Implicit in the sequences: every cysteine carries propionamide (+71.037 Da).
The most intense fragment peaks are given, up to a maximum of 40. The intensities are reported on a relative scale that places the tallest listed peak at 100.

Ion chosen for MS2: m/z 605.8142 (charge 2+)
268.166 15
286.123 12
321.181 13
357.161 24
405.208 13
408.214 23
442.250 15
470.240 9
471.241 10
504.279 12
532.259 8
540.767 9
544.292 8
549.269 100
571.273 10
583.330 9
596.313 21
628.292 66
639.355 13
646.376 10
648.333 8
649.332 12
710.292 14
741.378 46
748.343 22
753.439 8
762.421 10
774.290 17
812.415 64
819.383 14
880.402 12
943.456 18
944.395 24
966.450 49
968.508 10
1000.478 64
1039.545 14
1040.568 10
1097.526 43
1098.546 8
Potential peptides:
1. LPGMAIGYSSSK (very strong, 99%)
Precursor mass error: +6.2 ppm
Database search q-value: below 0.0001
Protein's organism: Homo sapiens
Measured neutral mass: 1209.614 Da
Stretches of unproven order: Y8-S9, S10-K12
Annotated peaks: 268.17 [b3], 286.12 [int. PGM], 321.18 [y3], 357.16 [int. PGMA], 442.25 [a5], 470.24 [b5], 549.27 [y11(2+)], 571.27 [y5], 583.33 [b6], 628.29 [y6], 741.38 [y7], 812.42 [y8], 943.46 [y9], 1000.48 [y10], 1097.53 [y11]

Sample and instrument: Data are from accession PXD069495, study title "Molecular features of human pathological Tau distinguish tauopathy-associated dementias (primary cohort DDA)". Sampled organism(s): Homo sapiens. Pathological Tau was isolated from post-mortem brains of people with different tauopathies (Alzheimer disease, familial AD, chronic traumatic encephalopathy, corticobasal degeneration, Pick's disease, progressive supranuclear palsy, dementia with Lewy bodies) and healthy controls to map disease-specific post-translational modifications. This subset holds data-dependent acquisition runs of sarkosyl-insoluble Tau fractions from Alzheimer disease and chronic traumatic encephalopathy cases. The proteins were cleaved with trypsin. Analysis was carried out on timsTOF Pro.